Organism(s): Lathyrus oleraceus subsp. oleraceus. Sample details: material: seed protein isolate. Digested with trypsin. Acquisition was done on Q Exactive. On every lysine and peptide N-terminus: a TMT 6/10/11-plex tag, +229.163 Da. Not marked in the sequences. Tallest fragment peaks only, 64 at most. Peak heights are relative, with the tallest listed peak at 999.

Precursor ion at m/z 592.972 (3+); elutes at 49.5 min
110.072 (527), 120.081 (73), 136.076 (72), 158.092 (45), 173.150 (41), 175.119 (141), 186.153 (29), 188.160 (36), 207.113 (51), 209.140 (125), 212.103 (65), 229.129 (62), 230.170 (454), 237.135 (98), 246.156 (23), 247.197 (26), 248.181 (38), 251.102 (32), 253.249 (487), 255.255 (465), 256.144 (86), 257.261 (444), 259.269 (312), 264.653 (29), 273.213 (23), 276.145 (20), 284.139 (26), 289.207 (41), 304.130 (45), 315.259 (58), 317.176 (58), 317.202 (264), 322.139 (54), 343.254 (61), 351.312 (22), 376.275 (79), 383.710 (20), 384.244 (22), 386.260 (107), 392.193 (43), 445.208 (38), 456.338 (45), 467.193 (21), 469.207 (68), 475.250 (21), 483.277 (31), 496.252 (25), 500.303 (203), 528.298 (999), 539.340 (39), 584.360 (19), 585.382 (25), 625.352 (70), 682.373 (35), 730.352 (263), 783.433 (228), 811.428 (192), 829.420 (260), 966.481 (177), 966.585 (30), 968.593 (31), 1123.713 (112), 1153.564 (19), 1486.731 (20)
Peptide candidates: {"SPNPWHVSFSYAR": "99%"}
Molecular formula: C80[13C]4H118N21[15N]O21
Backbone bonds with an ion: 9 of 12
Identified fragments: y1+ (175.119); y2+ (246.156); y4+ (496.252); y6+ (730.352); y7+ (829.420); y8+ (966.481); b1+ (317.202); b3+ (528.298); b4+ (625.352); b5+ (811.428); y1-NH3+ (158.092); y2-NH3+ (229.129); y3-NH3+ (392.193); a1+ (289.207); a2+ (386.260); a3+ (500.303); a5+ (783.433); internal HV-CO (209.140); internal PN (212.103); internal HV (237.135); internal SY (251.102); internal PW-CO (256.144); internal PW (284.139); internal SFS-H2O (304.130); internal SFS (322.139); internal FSYA (469.207); immonium H (110.072); immonium F (120.081); immonium Y (136.076); intact tag (230.170)